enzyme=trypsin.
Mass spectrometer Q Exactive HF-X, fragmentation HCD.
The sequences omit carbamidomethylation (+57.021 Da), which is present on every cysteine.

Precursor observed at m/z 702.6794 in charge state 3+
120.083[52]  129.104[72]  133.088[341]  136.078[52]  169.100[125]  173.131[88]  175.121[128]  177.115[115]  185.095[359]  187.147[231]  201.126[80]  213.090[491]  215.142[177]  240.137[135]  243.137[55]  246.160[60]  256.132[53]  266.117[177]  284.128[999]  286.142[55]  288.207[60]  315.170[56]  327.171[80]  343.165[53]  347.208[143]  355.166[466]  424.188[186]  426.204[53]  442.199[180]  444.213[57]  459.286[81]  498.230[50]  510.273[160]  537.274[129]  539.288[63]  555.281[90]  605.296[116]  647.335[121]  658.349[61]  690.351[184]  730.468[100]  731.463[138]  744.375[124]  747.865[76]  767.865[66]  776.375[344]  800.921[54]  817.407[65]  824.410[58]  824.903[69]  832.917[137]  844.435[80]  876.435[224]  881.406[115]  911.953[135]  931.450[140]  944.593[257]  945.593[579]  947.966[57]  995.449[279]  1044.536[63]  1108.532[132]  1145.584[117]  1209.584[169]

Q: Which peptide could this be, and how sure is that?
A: DPAASLGN(+0.98)GLTINSM(+15.99)HYTAR [very strong, 99%]

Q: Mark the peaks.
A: 136.078 -> imm Y, 169.100 -> int. PA, 173.131 -> int. SL-CO, 175.121 -> y1, 185.095 -> a2, 187.147 -> int. LT-CO, 201.126 -> int. SL, 213.090 -> b2, 215.142 -> int. LT, 240.137 -> int. PAA, 246.160 -> y2, 256.132 -> a3, 266.117 -> b3-H2O, 284.128 -> b3, 286.142 -> int. LGN(+0.98), 315.170 -> int. INS, 327.171 -> a4, 343.165 -> int. LGN(+0.98)G, 347.208 -> y3, 355.166 -> b4, 424.188 -> b5-H2O, 442.199 -> b5, 498.230 -> y8(2+), 510.273 -> y4, 537.274 -> b6-H2O, 555.281 -> b6, 605.296 -> y10(2+), 647.335 -> y5, 658.349 -> y12-CH4SO(2+), 690.351 -> y12(2+), 744.375 -> y14-CH4SO(2+), 747.865 -> y13(2+), 767.865 -> y14-NH3(2+), 776.375 -> y14(2+), 800.921 -> y15-CH4SO(2+), 817.407 -> y7-CH4SO, 824.410 -> y15-NH3(2+), 832.917 -> y15(2+), 844.435 -> y16-CH4SO(2+), 876.435 -> y16(2+), 881.406 -> y7, 911.953 -> y17(2+), 931.450 -> y8-CH4SO, 995.449 -> y8, 1044.536 -> y9-CH4SO, 1108.532 -> y9, 1145.584 -> y10-CH4SO, 1209.584 -> y10

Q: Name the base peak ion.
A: m/z 284.128 is assigned as b3, that is, the first 3 residues (DPA), charge 1+.

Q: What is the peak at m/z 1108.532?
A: m/z 1108.532 = y9; the last 9 residues (INSMHYTAR), charge 1+.

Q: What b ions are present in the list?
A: b2, b3, b4, b5 and b6.

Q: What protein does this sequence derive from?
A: Arginine deiminase (arcA, A0AAW9JM70, Carnobacterium maltaromaticum), residues 161 to 180.